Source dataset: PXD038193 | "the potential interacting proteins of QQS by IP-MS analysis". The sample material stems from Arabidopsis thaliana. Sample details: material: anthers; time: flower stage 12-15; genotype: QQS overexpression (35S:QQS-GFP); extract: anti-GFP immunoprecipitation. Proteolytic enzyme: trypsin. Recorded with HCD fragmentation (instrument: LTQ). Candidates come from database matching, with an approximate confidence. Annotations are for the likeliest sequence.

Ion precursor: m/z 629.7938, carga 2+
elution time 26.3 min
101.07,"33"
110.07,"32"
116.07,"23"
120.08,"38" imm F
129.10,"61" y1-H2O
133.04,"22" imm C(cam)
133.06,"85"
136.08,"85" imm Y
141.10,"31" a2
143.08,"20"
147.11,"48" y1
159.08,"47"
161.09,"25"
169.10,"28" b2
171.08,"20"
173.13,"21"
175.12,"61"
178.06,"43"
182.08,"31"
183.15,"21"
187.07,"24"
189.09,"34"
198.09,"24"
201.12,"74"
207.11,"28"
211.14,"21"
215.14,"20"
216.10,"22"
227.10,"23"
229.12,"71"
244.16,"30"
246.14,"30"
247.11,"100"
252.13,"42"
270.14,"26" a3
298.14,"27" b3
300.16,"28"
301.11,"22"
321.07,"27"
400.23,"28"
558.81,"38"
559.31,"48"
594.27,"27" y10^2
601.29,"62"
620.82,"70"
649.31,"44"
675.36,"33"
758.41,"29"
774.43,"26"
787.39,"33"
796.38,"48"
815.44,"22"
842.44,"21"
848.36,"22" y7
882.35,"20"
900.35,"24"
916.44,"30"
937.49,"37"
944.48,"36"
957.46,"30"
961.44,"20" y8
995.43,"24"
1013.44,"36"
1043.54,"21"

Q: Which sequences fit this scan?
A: APELC(cam)GSFYSK
Conf.: very strong

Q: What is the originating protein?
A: Mitogen-activated protein kinase 20 (MPK20, Q9SJG9), residues 197 to 207 (other genes whose proteins hold it: 1).

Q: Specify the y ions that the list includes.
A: y1, y7, y8 and y10.

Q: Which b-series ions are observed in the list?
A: b2 and b3.

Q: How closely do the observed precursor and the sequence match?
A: Since the calculated m/z is 629.7923, the error works out to +2.4 ppm.